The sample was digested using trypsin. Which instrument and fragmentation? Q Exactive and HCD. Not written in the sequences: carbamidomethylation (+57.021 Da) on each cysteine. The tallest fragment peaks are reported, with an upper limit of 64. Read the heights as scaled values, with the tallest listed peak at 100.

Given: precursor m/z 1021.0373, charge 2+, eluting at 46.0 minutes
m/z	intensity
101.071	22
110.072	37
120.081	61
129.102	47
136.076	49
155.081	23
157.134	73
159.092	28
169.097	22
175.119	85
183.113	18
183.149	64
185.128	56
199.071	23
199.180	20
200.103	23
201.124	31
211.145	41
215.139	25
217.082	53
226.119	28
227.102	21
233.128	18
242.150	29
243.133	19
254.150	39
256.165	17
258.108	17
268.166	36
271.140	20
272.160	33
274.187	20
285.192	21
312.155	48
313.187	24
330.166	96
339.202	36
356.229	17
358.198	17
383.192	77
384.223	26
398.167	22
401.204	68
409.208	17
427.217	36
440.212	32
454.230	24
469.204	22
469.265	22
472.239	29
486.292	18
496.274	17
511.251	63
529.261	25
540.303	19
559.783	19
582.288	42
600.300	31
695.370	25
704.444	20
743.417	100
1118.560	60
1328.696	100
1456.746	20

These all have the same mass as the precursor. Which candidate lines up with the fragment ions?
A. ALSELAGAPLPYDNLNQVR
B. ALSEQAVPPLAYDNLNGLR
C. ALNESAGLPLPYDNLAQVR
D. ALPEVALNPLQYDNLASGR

Candidate A.

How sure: secure, 98%
Explained peaks: y1 175.119; y2 274.187; y6 743.417; y9 1118.560; y9^2+ 559.783; y11 1328.696; y13 1456.746; b2 185.128; b3 272.160; b4 401.204; b3-H2O 254.150; b4-H2O 383.192; b5-H2O 496.274; b8-H2O 695.370; a2 157.134; internal AGA 200.103; internal GAP 226.119; internal LAG 242.150; internal LSE-H2O 312.155; internal LAGA 313.187; internal LSE 330.166; internal GAPL 339.202; Imm-Q 101.071; Imm-Y 136.076